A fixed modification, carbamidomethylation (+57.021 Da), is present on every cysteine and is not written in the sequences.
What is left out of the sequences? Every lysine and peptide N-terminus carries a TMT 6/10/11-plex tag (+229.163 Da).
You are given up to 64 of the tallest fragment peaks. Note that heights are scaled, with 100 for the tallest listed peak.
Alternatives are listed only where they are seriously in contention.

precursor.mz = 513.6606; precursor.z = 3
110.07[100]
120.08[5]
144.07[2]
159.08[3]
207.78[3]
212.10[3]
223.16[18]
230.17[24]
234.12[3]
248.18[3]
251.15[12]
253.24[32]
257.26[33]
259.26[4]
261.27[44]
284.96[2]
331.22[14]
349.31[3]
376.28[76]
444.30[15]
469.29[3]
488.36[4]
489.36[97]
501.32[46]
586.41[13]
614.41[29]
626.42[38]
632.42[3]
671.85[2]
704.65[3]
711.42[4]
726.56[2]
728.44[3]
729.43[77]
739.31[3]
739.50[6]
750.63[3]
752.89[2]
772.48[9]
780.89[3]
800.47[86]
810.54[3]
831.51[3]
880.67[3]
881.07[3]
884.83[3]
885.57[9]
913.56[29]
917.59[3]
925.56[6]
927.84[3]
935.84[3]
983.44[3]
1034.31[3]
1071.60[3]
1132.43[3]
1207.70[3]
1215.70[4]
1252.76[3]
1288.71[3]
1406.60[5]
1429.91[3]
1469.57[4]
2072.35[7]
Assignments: H immonium at 110.07; internal LH-CO at 223.16; intact tag at 230.17; internal LH at 251.15; b1 at 331.22; y1 at 376.28; b2 at 444.30; y2 at 489.36; b3 at 501.32; a4 at 586.41; b4 at 614.41; y3 at 626.42; b5 at 729.43; y4 at 739.50; a6 at 772.48; b6 at 800.47; y5 at 810.54; a7 at 885.57; b7 at 913.56; y6 at 925.56
Proposed sequence: TLGIN(deam)ALHIK, near certain
Formula: C65[13C]8H125N15[15N]2O18
Monoisotopic mass: 1537.9598 Da
Precursor error: +0.1 ppm
Cleavages seen: 9 of 9
Protein match: Small subunit ribosomal protein S14e (MGAL_10B035440, A0A8B6EGQ2)
Location: 95-104
Stretches of unproven order: none

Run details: The biological source of the sample is Mytilus galloprovincialis. Recorded for this sample: run type: fraction series; material: gills; mixed conditions: control, solvent control (acetone) and TDCPP 10 µg/L at 7 and 28 days; extract: high pH reversed-phase peptide fraction; fraction: fraction 6. The proteins had been digested by trypsin. These spectra were measured on LTQ Orbitrap Elite.